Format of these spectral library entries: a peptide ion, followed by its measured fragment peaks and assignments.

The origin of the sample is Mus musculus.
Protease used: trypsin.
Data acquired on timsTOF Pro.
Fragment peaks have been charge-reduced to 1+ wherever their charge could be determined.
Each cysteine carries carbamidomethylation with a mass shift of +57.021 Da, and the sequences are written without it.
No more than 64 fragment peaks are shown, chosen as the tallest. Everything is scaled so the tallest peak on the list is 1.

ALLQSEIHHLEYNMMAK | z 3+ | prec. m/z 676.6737
251.101;0.11
256.167;0.10
326.247;0.19
385.688;0.10
397.276;0.11
411.195;0.17
463.251;0.26
480.259;0.16
523.313;0.11
523.751;0.12
544.778;0.11
565.788;0.12
567.269;0.11
568.755;0.14 [y9(2+)]
570.271;0.13
571.929;0.25
593.294;0.12
594.277;0.11 [y5]
612.258;0.12
615.958;0.14
629.291;0.11
631.258;0.11
658.297;0.14
678.335;0.35
682.835;0.19
693.828;0.17 [y11(2+)]
709.376;0.12
713.345;0.32
715.980;0.14
744.355;0.11
819.405;0.20
821.397;0.12
829.377;0.12
832.896;0.11
845.409;0.12
858.395;0.13
886.379;0.13 [y7]
894.466;0.24
900.500;0.10
906.381;0.12
916.440;0.17
919.449;0.13
922.443;0.32 [y15(2+)]
958.515;0.17
999.472;0.31 [y8]
1014.455;0.47
1036.556;0.26
1090.513;0.12
1105.564;0.19
1127.529;0.44
1137.531;0.15
1234.525;0.10
1235.557;0.35
1254.546;0.17
1273.586;0.25 [y10]
1367.658;0.22
1382.609;0.18
1513.658;0.24
1602.735;0.94 [y13]
1712.777;0.90 [y14-H2O]
1730.814;0.16 [y14]
1809.849;0.36
1844.910;1.00
2029.988;0.18
Certainty: 99%